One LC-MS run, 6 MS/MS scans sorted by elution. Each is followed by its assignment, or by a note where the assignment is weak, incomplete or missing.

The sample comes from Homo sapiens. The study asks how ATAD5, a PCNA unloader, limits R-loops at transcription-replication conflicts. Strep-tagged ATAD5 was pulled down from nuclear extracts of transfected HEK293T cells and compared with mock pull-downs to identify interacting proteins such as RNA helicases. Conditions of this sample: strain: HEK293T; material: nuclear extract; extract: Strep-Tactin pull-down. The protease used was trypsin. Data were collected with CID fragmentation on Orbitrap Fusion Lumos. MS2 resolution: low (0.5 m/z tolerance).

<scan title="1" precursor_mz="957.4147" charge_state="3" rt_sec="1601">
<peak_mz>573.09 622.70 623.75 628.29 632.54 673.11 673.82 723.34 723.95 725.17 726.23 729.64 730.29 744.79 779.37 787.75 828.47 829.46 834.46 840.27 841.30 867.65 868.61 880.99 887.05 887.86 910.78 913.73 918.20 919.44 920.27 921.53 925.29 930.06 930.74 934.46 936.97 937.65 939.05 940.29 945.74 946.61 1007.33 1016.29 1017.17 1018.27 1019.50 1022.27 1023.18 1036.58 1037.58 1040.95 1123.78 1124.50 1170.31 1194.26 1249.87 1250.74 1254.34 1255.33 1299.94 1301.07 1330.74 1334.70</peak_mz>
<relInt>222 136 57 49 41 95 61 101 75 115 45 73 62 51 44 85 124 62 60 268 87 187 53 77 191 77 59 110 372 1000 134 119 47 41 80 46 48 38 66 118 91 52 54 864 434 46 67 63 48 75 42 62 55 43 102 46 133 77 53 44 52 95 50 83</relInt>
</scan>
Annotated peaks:
m/z 919.44: y(22)^3+
m/z 1016.29: y(17)^2+
m/z 918.20: y(15)^2+
m/z 840.27: b(6)
m/z 887.05: y(21)^3+
m/z 867.65: y(14)^2+
m/z 1249.87: y(20)^2+
m/z 828.47: y(7)
m/z 1170.31: b(19)^2+
m/z 723.34: y(12)^2+
m/z 673.11: y(11)^2+
m/z 841.30: b(6) 13C
m/z 787.75: y(13)^2+
m/z 829.46: y(7) 13C
Leading candidate: DPC(+57.02)C(+47.98)C(+57.02)RPVTC(+57.02)QTTVC(+57.02)RPVTC(+57.02)VPR - fairly high, 85%
Explained intensity: 49%

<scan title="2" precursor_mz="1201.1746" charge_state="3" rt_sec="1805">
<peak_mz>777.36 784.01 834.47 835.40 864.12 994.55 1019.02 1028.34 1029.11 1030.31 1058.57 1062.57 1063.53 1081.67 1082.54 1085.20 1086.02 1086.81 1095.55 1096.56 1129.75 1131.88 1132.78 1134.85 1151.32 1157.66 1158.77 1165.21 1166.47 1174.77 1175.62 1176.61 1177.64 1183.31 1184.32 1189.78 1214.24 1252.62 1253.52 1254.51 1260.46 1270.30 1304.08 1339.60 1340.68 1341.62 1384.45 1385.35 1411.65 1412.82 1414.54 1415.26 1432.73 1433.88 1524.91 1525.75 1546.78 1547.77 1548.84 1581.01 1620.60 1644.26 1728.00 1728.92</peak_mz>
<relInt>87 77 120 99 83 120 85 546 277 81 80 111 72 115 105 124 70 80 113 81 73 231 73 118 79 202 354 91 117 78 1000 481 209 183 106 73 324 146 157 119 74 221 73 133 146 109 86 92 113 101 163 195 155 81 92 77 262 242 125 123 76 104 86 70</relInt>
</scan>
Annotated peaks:
m/z 1175.62: b(10)
m/z 1028.34: y(20)^2+
m/z 1176.61: b(10) 13C
m/z 1214.24: y(23)^2+
m/z 1546.78: b(13)
m/z 1547.77: b(13) 13C
m/z 1131.88: b(20)^2+
m/z 1157.66: b(10)-H2O
m/z 1253.52: y(12)
m/z 1432.73: b(12)
m/z 1340.68: y(13)
m/z 834.47: y(8)
m/z 994.55: y(9)
m/z 1254.51: y(12) 13C
m/z 1134.85: y(31)^3+
m/z 1081.67: y(10)
m/z 1411.65: y(14)
m/z 1062.57: b(9)
m/z 1341.62: y(13) 13C
m/z 1412.82: y(14) 13C
m/z 777.36: y(7)
m/z 1433.88: b(12) 13C
m/z 1620.60: b(30)^2+
Leading candidate: SLLESEDC(+57.02)KLPC(+57.02)NPC(+57.02)ATTNASGN(+0.98)SC(+57.02)GPC(+57.02)GTSQK - low, 45%; else SLLESEDC(+57.02)KLPC(+57.02)NPC(+57.02)ATTN(+0.98)ASGNSC(+57.02)GPC(+57.02)GTSQK - very low, 35%; else SLLESEDC(+57.02)KLPC(+57.02)N(+0.98)PC(+57.02)ATTNASGNSC(+57.02)GPC(+57.02)GTSQK - very low, 5%; else SLLESEDC(+57.02)KLPC(+57.02)NPC(+57.02)ATTNASGNSC(+57.02)GPC(+57.02)GTSQK isolated at M+1 - very low, 5%

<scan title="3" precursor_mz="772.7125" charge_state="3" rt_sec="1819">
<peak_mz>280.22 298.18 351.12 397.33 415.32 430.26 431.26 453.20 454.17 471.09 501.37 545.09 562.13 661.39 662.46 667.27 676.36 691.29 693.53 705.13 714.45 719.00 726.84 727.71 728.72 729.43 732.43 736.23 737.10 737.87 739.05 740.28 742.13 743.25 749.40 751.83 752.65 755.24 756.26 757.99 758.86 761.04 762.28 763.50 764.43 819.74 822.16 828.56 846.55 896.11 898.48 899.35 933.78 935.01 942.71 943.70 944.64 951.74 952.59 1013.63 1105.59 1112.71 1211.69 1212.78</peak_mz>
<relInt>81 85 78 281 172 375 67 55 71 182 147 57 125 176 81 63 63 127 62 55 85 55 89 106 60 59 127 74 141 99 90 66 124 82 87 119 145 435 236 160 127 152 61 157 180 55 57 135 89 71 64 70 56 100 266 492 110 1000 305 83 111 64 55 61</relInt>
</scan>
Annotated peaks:
m/z 951.74: y(19)^2+
m/z 943.70: b(19)^2+
m/z 430.26: y(4)
m/z 397.33: b(4)-H2O
m/z 942.71: y(19)-H2O^2+
m/z 661.39: y(6)
m/z 415.32: b(4)
m/z 501.37: y(5)
m/z 828.56: b(17)^2+
m/z 732.43: y(7)
m/z 1105.59: y(11)
m/z 935.01: b(19)-H2O^2+
m/z 846.55: y(8)
m/z 298.18: b(3)-H2O
m/z 714.45: y(7)-H2O
m/z 1013.63: b(10)
m/z 662.46: y(6) 13C
m/z 431.26: y(4) 13C
m/z 1112.71: b(11)
m/z 676.36: b(14)-H2O^2+
m/z 1211.69: b(12)
Leading candidate: (+42.01)-VSSVPSNSNVVVGTTNAC(+57.02)APSAR - low, 40%

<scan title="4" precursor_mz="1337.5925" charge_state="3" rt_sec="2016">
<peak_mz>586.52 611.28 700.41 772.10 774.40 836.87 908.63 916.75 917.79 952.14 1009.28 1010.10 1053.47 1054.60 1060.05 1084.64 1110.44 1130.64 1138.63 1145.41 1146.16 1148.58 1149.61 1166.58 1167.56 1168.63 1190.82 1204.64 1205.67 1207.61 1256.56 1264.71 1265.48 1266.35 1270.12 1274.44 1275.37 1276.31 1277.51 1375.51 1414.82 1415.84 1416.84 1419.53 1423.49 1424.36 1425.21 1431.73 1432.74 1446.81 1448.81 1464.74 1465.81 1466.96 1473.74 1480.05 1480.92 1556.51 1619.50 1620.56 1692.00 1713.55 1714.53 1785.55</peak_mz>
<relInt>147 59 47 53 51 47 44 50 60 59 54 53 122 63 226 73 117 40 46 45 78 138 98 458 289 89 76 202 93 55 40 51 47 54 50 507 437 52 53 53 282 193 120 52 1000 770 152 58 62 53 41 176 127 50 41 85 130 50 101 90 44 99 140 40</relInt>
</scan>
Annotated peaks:
m/z 1423.49: y(26)^2+
m/z 1274.44: y(23)^2+
m/z 1166.58: b(10)
m/z 1167.56: b(10) 13C
m/z 1414.82: y(13)
m/z 1204.64: y(11)
m/z 1415.84: y(13) 13C
m/z 1464.74: b(13)
m/z 586.52: y(5)
m/z 1148.58: b(10)-H2O
m/z 1465.81: b(13) 13C
m/z 1053.47: b(9)
m/z 1110.44: y(20)^2+
m/z 1619.50: y(29)^2+
m/z 1713.55: b(31)^2+
m/z 1205.67: y(11) 13C
m/z 1480.05: y(27)^2+
m/z 1054.60: b(9) 13C
m/z 1432.74: b(26)^2+
m/z 952.14: y(17)^2+
m/z 1009.28: y(18)^2+
m/z 772.10: y(14)^2+
m/z 1446.81: b(13)-H2O
m/z 774.40: b(7)
m/z 1556.51: b(28)^2+
m/z 700.41: y(6)
m/z 1138.63: a(10)
m/z 1130.64: y(10)-NH3
Leading candidate: SLLESEDC(+47.98)KLPSNPC(+57.02)ATTNAC(+57.02)EKPIGSC(+57.02)VTNPC(+57.02)GPR - fairly high, 85%
Explained intensity: 57%

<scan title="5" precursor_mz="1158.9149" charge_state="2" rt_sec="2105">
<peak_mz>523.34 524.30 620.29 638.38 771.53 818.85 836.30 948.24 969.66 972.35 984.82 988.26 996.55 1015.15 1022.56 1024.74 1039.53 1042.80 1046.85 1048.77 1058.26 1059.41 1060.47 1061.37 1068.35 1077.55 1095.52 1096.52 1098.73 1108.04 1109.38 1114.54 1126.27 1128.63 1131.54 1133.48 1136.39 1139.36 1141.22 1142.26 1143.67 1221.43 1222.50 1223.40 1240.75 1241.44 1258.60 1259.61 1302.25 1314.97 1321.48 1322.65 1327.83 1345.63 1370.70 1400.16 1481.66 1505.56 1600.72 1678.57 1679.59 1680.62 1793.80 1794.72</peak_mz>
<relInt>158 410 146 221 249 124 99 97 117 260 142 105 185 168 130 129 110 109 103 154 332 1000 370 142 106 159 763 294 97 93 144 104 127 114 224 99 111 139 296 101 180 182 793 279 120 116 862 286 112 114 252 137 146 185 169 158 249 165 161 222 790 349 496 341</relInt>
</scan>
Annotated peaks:
m/z 1059.41: y(8)
m/z 1258.60: b(10)
m/z 1222.50: y(9)
m/z 1679.59: y(13)
m/z 1095.52: b(9)
m/z 1060.47: y(8) 13C
m/z 1680.62: y(13) 13C
m/z 1096.52: b(9) 13C
m/z 1259.61: b(10) 13C
m/z 1223.40: y(9) 13C
m/z 972.35: y(7)
m/z 1321.48: y(10)
m/z 1481.66: y(11)
m/z 638.38: b(5)
m/z 996.55: b(8)
m/z 1345.63: b(11)
m/z 1505.56: b(12)
m/z 1077.55: b(9)-H2O
m/z 523.34: y(4)
m/z 620.29: b(5)-H2O
m/z 1322.65: y(10) 13C
m/z 836.30: b(7)
Leading candidate: TTC(+57.02)FQPTC(+57.02)VYSC(+57.02)C(+57.02)Q(+0.98)PSC(+57.02)C(+57.02) - medium, 80%

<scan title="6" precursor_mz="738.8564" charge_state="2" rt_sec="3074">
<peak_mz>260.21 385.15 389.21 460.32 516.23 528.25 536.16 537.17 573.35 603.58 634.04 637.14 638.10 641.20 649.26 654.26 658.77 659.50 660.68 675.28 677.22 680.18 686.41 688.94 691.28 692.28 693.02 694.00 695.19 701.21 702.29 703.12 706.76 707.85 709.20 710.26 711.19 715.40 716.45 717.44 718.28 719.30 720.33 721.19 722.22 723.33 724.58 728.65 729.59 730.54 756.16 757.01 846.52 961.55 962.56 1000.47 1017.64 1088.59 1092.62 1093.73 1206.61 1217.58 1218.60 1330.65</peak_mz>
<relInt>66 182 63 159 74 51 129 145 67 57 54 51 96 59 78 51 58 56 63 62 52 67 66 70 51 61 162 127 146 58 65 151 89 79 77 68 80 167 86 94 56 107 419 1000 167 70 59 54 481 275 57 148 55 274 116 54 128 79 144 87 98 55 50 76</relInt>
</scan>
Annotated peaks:
m/z 729.59: precursor-H2O^2+
m/z 961.55: y(8)
m/z 385.15: b(3)
m/z 460.32: y(4)
m/z 1092.62: y(9)
m/z 962.56: y(8) 13C
m/z 1206.61: y(10)
m/z 1093.73: y(9) 13C
m/z 1088.59: b(9)
m/z 1330.65: b(11)
m/z 516.23: b(4)
m/z 573.35: y(5)
m/z 686.41: y(6)
m/z 260.21: y(2)
m/z 389.21: y(3)
m/z 1217.58: b(10)
m/z 846.52: y(7)
m/z 1000.47: b(8)-NH3
m/z 1218.60: b(10) 13C
Leading candidate: (+42.01)-DLNMDC(+57.02)IIAEIK - fairly high, 85%
Explained intensity: 30%